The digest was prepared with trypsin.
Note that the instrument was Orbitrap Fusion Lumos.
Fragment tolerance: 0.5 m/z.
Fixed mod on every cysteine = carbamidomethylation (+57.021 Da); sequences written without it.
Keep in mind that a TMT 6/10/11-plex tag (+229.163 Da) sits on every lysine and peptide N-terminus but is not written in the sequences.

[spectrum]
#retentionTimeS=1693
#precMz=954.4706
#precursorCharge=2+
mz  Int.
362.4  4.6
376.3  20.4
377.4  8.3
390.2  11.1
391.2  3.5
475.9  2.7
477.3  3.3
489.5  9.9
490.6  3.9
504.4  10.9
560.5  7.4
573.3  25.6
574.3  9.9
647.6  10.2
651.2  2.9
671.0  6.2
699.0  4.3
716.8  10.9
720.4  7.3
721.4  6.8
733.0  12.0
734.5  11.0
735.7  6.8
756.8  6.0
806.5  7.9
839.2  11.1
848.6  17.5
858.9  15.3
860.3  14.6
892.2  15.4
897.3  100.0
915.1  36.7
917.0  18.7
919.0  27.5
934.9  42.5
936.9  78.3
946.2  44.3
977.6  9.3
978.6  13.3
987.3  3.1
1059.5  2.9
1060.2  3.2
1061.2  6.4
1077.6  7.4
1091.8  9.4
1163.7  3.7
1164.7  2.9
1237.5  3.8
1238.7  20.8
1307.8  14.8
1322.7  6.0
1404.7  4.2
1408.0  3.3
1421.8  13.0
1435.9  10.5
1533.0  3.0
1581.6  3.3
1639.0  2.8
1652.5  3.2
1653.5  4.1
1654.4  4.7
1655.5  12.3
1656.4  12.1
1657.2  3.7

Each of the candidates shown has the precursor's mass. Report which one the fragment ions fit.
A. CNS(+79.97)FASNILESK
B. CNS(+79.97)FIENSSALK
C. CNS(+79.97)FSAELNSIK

Option B.

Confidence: high
Marked peaks: {"b3-H3PO4": 573.3, "y1": 376.3, "y6": 848.6, "b1": 390.2, "y5": 734.5, "b2": 504.4, "y4": 647.6, "y2 or y7²⁺": 489.5, "b3-H3PO4 13C": 574.3, "y7": 977.6, "y3": 560.5, "b4-H3PO4": 720.4, "y5 13C": 735.7, "a1": 362.4, "y10": 1404.7, "b8-H3PO4": 1163.7, "b1 13C": 391.2, "b8-H3PO4 13C": 1164.7}